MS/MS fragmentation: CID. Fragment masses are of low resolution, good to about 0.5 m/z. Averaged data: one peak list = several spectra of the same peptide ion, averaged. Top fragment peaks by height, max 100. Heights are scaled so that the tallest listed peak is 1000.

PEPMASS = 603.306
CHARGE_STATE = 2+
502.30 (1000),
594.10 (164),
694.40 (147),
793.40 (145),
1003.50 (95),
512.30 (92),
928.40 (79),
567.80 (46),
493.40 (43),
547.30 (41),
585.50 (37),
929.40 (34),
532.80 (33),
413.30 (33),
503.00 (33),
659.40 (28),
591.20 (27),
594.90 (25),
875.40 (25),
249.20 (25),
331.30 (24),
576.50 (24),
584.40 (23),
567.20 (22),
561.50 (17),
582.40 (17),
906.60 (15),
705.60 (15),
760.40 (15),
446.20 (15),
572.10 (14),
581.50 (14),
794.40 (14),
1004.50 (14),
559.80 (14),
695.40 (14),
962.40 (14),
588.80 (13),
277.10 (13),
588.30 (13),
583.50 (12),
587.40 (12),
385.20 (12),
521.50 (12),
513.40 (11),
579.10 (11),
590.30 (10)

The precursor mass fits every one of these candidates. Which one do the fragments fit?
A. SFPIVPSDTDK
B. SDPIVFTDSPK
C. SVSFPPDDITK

B (SDPIVFTDSPK). Matched fragment ions of the b and y series: 2 for A, 15 for B and 2 for C.

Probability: 99%
Fragment assignments: y9(2+) = 502.30, parent-18(2+) = 594.10, y6 = 694.40, y7 = 793.40, y9 = 1003.50, b5 = 512.30, y9-18(2+) = 493.40, y5 = 547.30, b4 = 413.30, b6 = 659.40, b8 = 875.40, y3 = 331.30, y7 13C = 794.40, y9 13C = 1004.50, y6 13C = 695.40, b5 13C = 513.40